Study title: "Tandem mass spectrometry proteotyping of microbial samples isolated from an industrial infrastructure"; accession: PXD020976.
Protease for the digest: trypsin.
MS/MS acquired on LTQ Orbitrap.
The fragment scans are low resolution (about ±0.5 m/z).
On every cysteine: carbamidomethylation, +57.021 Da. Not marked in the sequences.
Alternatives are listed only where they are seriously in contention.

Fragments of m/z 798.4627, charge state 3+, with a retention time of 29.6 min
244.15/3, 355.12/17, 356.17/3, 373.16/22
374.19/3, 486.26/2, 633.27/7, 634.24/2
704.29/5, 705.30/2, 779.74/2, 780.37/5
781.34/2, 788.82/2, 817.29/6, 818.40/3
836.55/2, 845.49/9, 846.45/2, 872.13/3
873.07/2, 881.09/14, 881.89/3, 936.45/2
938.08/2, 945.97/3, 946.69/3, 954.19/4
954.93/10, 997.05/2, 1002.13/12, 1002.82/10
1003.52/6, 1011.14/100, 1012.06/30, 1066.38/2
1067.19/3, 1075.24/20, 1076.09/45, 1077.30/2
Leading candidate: ILGNSIKPIPVDESILAFLEPK
Estimated confidence: 90%
Modifications: none | Elemental formula: C112H185N25O32 | Calculated mass: 2392.3617 Da | Precursor error: +1.9 ppm | Intensity explained: 73% | Backbone bonds with an ion: 6 of 21 | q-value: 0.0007 | Order not fixed by the main ion series: I1-I15, P21-K22
Peak labels: y2 at 244.15, y3-H2O at 355.12, y3 at 373.16, y3 isotope at 374.19, y4 at 486.26, y5 at 633.27, y5 isotope at 634.24, y6 at 704.29, y6 isotope at 705.30, y7 at 817.29, y7 isotope at 818.40, b16++ at 845.49, b17-H2O++ at 872.13, b17++ at 881.09, y17++ or b18++ at 954.93, b19-H2O++ at 1002.13, b19-NH3++ at 1002.82, b19++ at 1011.14, b20++ at 1076.09